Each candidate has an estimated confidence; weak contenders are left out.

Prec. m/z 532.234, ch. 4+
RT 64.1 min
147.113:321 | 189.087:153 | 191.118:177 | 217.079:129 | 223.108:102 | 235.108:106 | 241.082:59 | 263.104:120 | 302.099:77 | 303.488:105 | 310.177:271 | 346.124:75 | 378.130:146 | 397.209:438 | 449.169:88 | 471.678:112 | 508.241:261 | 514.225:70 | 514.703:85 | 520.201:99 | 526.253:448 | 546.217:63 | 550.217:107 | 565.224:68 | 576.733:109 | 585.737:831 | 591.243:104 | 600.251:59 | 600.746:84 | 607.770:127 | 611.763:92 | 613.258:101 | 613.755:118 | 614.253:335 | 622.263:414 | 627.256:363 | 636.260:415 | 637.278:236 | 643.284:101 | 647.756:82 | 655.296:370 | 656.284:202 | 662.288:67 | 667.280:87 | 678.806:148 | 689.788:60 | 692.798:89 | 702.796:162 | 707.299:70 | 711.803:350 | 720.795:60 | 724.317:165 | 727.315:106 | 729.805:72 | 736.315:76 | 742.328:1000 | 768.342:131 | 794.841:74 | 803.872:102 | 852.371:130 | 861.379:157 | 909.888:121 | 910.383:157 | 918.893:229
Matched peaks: 147.113 -> y1, 235.108 -> internal FD-28, 263.104 -> internal FD, 302.099 -> internal DDA, 310.177 -> y2, 346.124 -> internal SEE, 378.130 -> internal FDD, 397.209 -> y3, 449.169 -> internal AFDD, 508.241 -> y4-18, 520.201 -> b5, 526.253 -> y4, 546.217 -> y9-18^2, 591.243 -> b6, 611.763 -> y10^2, 637.278 -> y5-18, 655.296 -> y5, 667.280 -> y11-18^2, 702.796 -> y12-18^2, 711.803 -> y12^2, 724.317 -> y6-18, 742.328 -> y6, 768.342 -> y13^2, 852.371 -> y15-18^2, 861.379 -> y15^2, 909.888 -> y16-18^2, 910.383 -> y16-17^2, 918.893 -> y16^2
Likeliest peptide: AAFDDAIAELDTLSEESYK, carrying a calcium ion in place of two protons (+37.947 Da) at an undetermined site, strong, 90%
Precursor neutral mass: 2124.907 Da

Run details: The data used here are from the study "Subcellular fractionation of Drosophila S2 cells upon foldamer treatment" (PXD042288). Taxon: Drosophila melanogaster. The digest was prepared with trypsin. Instrument = Q Exactive HF; fragmentation = HCD.